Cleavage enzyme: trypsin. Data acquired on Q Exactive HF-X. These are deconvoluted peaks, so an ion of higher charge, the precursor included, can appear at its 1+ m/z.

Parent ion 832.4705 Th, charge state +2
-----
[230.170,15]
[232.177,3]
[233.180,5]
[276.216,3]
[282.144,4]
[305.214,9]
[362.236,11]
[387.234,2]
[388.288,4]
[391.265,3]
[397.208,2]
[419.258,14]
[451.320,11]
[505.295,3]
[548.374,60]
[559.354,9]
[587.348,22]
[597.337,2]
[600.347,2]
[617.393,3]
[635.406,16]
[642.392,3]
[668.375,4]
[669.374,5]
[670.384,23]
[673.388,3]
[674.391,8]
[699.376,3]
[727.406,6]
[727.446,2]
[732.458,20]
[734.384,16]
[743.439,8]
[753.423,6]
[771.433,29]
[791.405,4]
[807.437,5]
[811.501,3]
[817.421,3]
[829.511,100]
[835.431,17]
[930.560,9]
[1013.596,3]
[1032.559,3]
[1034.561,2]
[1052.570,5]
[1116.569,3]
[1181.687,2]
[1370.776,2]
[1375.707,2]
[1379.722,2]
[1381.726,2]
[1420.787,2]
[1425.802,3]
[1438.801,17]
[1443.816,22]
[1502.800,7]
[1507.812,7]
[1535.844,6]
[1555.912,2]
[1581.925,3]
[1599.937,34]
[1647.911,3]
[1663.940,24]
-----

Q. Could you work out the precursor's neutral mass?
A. It comes to 1662.926 Da, via (m/z − 1.00728) × 2.

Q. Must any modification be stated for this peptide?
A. The answer is yes: a TMTpro tag on the N-terminus, oxidation on M5 and a TMTpro tag on K11.

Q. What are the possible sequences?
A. (+304.21)-GGPAM(+15.99)TPPSPK(+304.21)
Reliability: near certain, 99%

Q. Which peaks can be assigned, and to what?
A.
m/z 282.14: internal-PPS
m/z 305.21: tag ion
m/z 362.24: b1
m/z 391.27: a2
m/z 419.26: b2
m/z 451.32: y1
m/z 548.37: y2
m/z 559.35: a4
m/z 587.35: b4
m/z 617.39: y3-H2O
m/z 635.41: y3
m/z 670.38: b5-CH4SO
m/z 732.46: y4
m/z 734.38: b5
m/z 771.43: b6-CH4SO
m/z 807.44: a6
m/z 811.50: y5-H2O
m/z 817.42: b6-H2O
m/z 829.51: y5
m/z 835.43: b6
m/z 930.56: y6
m/z 1013.60: y7-CH4SO
m/z 1052.57: b9-CH4SO
m/z 1116.57: b9
m/z 1181.69: y9-CH4SO
m/z 1663.94: parent

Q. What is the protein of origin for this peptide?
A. Nascent polypeptide-associated complex subunit alpha, muscle-specific form (NACA, E9PAV3), residues 1380 to 1390.